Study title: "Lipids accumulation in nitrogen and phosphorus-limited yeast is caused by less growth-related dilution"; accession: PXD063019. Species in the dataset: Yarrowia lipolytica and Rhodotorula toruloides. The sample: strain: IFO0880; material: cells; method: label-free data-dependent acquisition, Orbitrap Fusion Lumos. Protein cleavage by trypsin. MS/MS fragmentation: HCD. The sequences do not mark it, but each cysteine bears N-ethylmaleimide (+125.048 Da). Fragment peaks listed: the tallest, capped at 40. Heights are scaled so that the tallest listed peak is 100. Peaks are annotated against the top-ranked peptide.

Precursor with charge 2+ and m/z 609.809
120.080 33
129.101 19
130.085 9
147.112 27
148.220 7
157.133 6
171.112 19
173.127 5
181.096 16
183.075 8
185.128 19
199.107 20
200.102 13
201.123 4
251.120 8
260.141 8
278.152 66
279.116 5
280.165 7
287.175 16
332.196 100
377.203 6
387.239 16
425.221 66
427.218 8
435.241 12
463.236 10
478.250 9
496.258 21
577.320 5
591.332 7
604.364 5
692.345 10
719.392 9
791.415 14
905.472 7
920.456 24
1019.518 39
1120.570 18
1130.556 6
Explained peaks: 129.101 [y(1)-H2O+], 130.085 [y(1)-NH3+], 147.112 [y(1)+], 183.075 [b(2)-NH3+], 200.102 [b(2)+], 201.123 [y(2)-NH3+], 604.364 [y(6)+], 719.392 [y(7)+], 905.472 [y(8)+], 1019.518 [y(9)+], 1130.556 [y(10)-NH3+]
Proposed peptides:
1. AQNWDTATLAK [very high, 99%]
Chemical formula: C53H83N15O18
Matched intensity: 21%
Cleavages seen: 5 of 10